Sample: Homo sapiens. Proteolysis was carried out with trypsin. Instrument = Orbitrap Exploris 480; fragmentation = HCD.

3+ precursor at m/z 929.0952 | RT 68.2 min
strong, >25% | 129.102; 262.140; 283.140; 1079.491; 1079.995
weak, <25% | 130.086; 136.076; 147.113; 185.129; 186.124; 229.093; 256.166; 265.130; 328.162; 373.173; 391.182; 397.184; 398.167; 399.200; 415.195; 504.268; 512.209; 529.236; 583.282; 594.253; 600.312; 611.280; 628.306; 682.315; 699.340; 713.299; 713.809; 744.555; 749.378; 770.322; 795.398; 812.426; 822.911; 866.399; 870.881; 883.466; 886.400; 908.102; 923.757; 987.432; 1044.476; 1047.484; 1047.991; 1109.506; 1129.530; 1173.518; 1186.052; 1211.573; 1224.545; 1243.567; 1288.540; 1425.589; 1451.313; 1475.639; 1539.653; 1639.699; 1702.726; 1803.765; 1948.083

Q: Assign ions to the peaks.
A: y1 +K = 147.113, y2 +D = 262.140, y3 +E = 391.182, y4 +I = 504.268, y7 +SM[+15.9949]Q = 866.399, y10 +GSY = 1173.518, y11 +D = 1288.540, y12 +H = 1425.589, y12^2 = 713.299, y13 +N = 1539.653, y13^2 = 770.322, y14 +Y = 1702.726, y15 +T = 1803.765, y17^2 +AV = 987.432, y19^2 +AI = 1079.491, y21^2 +NV = 1186.052, b4 = 415.195, b5 +N = 529.236, b6 +V = 628.306, b7 +A = 699.340, b8 +I = 812.426, b9 +A = 883.466, b14^2 = 749.378, y1-H2O = 129.102, y1-NH3 = 130.086, y3-H2O = 373.173, y10-CH4SO = 1109.506, y11-CH4SO = 1224.545, y13-CH4SO = 1475.639, b3-H2O = 283.140, b4-H2O = 397.184, b4-NH3 = 398.167, b5-NH3 = 512.209, b6-NH3 = 611.280, b7-NH3 = 682.315, b8-NH3 = 795.398, a6 = 600.312, internal-AI = 185.129, internal-GK = 186.124, internal-NN = 229.093, internal-AIA = 256.166, internal-NNV = 328.162, internal-NNVA = 399.200, immonium Y = 136.076, y19^2 iso1 = 1079.995

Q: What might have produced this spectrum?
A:
  DGKNNVAIAVTYNHDGSYSM[+15.9949]QIEDK (99%)

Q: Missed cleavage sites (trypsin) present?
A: Missed cleavages: 1; C-terminal to K3.